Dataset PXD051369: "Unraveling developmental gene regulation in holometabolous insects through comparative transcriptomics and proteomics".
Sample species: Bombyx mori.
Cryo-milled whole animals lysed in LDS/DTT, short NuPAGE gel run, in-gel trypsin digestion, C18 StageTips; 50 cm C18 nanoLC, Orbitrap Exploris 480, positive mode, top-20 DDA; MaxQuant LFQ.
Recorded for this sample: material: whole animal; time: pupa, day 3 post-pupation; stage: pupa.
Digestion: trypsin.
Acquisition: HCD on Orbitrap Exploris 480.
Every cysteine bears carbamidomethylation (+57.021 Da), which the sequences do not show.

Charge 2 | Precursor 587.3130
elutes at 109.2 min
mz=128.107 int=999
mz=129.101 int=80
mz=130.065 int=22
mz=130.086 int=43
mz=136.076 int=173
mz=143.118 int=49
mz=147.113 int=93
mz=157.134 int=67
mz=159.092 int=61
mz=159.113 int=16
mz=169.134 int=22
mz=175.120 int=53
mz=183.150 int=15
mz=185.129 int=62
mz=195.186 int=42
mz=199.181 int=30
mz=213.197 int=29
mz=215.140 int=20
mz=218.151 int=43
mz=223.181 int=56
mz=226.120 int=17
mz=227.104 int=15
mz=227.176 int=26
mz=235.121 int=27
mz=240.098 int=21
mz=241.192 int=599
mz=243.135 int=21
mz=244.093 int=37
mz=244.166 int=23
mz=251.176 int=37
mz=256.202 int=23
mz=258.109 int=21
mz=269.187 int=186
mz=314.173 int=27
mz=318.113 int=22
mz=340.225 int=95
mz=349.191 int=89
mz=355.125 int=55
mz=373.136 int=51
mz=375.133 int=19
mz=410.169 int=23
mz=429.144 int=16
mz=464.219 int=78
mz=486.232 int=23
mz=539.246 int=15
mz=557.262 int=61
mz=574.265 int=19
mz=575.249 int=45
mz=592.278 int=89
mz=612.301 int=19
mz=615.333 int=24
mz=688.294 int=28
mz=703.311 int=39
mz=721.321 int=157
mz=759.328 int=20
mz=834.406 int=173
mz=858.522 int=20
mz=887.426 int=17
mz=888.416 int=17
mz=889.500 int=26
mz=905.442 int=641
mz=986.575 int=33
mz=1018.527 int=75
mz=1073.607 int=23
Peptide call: (ac)-LIALEQDMAK
Estimated probability: 75%
Also possible: anything else, 25%
Annotation: a1 at 128.107, y1-H2O at 129.101, y1-NH3 at 130.086, y1 at 147.113, IA-CO internal at 157.134, IA internal at 185.129, LE-CO internal at 215.140, y2 at 218.151, EQ-H2O internal at 240.098, a2 at 241.192, LE internal at 243.135, QD internal at 244.093, b2-H2O at 251.176, EQ internal at 258.109, b2 at 269.187, ALE internal at 314.173, DMA internal at 318.113, b3 at 340.225, y3 at 349.191, EQD-H2O internal at 355.125, EQD internal at 373.136, QDM internal at 375.133, y4 at 464.219, y5-H2O at 574.265, y5-NH3 at 575.249, y5 at 592.278, y6-H2O at 703.311, y6 at 721.321, y7 at 834.406, y8-H2O at 887.426, y8-NH3 at 888.416, y8 at 905.442, y9 at 1018.527